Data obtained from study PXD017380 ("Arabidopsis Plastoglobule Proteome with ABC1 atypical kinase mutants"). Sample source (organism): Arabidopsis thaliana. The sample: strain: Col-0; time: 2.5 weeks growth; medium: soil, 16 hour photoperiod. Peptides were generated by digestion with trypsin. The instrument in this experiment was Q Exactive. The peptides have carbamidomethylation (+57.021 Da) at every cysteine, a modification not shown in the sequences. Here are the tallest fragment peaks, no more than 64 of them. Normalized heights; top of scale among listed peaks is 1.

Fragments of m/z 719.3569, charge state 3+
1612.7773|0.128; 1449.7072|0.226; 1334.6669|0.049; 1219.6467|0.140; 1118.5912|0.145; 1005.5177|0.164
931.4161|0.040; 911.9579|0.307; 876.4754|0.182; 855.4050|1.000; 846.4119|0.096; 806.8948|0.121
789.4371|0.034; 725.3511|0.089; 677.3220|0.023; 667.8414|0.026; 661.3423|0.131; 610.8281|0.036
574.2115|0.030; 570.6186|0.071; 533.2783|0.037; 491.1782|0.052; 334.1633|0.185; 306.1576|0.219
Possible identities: {"WFLPYDDTLESKQATWR": 0.99}
PTMs: none; Precursor error: +5.3 ppm; Explained intensity: 89%; Residues the ladder does not order: W1-F2, A14-R17
Marked peaks:
- y4, 533.2783
- y5, 661.3423
- y6, 789.4371
- y7, 876.4754
- y8, 1005.5177
- y9, 1118.5912
- y10, 1219.6467
- y11, 1334.6669
- y11^2, 667.8414
- y12, 1449.7072
- y12^2, 725.3511
- y13, 1612.7773
- y13^2, 806.8948
- y14^2, 855.4050
- y15^2, 911.9579
- y14-18^2, 846.4119
- a2, 306.1576
- PYDD internal, 491.1782